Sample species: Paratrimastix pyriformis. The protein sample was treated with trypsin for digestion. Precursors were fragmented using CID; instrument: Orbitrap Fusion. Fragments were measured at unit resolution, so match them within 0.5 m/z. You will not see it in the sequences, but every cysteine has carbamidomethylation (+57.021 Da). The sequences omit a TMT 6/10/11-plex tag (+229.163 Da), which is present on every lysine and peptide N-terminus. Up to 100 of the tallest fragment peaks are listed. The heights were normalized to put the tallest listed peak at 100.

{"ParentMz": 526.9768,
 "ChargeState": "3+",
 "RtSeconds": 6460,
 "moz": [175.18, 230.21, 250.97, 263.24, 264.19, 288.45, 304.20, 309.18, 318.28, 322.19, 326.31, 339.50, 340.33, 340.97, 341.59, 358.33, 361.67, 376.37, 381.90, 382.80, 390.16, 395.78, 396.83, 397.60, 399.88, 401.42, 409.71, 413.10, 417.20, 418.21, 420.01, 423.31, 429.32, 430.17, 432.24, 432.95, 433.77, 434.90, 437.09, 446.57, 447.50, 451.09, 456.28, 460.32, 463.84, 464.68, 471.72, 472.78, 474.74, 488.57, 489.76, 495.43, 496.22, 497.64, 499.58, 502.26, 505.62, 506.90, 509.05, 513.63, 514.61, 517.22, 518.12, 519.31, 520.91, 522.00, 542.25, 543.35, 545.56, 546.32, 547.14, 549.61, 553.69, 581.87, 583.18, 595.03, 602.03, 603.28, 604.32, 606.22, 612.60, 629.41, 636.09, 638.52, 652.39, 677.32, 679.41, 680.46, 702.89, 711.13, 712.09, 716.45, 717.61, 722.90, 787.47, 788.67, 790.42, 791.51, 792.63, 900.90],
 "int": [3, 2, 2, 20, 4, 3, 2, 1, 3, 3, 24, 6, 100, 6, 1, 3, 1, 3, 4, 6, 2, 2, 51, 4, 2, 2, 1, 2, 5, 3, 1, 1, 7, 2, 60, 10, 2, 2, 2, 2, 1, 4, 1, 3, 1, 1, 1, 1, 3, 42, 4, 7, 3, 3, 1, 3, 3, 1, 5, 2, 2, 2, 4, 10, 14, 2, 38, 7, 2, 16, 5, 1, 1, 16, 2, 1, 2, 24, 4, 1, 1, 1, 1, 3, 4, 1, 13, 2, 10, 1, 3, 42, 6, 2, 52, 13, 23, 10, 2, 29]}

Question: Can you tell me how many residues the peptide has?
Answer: Number of residues: 12.

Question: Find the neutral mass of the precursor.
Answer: Computed: 1577.909 Da. Method: (m/z − 1.00728) × 3.

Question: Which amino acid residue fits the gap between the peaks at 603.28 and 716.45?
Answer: That is a gap of 113.17, so it matches leucine or isoleucine (L/I) (residue mass 113.08).

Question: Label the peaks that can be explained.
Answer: 175.18 = y1; 304.20 = y2; 340.33 = b4++; 358.33 = b1; 396.83 = b5++; 417.20 = y3; 429.32 = b2; 430.17 = b2 iso1; 432.24 = b6++; 488.57 = y4 or b7++; 519.31 = y9++; 542.25 = b3; 543.35 = b3 iso1; 546.32 = b8++; 581.87 = b9++; 603.28 = y5; 604.32 = y5 iso1; 638.52 = b10++; 679.41 = b4; 680.46 = b4 iso1; 702.89 = b11++; 716.45 = y6; 717.61 = y6 iso1; 787.47 = y7; 788.67 = y7 iso1

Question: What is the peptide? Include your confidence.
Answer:
#1 QALHLALDALER (0.99)

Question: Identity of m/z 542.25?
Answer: m/z 542.25 is assigned as b3, that is, the first 3 residues (QAL), charge 1+.